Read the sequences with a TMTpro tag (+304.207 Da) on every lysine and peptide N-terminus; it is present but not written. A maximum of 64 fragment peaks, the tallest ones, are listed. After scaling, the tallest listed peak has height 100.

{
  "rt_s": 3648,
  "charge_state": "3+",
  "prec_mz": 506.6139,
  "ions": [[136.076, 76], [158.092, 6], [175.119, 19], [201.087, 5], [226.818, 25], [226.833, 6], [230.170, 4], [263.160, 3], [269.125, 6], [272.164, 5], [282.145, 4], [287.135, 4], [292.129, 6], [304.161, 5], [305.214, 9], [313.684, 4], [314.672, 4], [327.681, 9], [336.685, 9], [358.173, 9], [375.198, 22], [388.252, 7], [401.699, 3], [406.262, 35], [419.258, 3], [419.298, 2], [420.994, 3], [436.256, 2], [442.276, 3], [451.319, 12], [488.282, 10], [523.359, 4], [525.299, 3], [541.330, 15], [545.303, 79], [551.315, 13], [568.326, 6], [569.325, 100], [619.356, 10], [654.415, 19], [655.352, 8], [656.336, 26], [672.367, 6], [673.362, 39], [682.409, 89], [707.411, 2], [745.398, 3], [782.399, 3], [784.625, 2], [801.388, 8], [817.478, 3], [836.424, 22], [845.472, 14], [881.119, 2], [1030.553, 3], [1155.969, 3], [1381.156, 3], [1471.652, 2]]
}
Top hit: TYLYQGIAER
Reliability: almost certain, 99%
Calculated monoisotopic mass: 1516.8210 Da | Error: -0.8 ppm | Explained intensity: 79% | Backbone bonds with an ion: 9 of 9 | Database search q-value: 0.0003 | Neutral mass: 1516.820 Da | Residues whose order the peaks leave open: none
Assignments:
569.325: b(2)
682.409: b(3)
545.303: y(5)
136.076: Imm-Y
673.362: y(6)
406.262: b(1)
656.336: y(6)-NH3
836.424: y(7)
375.198: y(3)
175.119: y(1)
654.415: a(3)
541.330: a(2)
845.472: b(4)
551.315: b(2)-H2O
488.282: y(4)
358.173: y(3)-NH3
305.214: intact tag
655.352: y(6)-H2O
158.092: y(1)-NH3
292.129: int YQ
304.161: y(2)
201.087: int AE
287.135: y(2)-NH3
817.478: a(4)
1030.553: b(6)

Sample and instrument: Cleaved with trypsin. The experiment used Orbitrap Fusion Lumos as its mass spectrometer.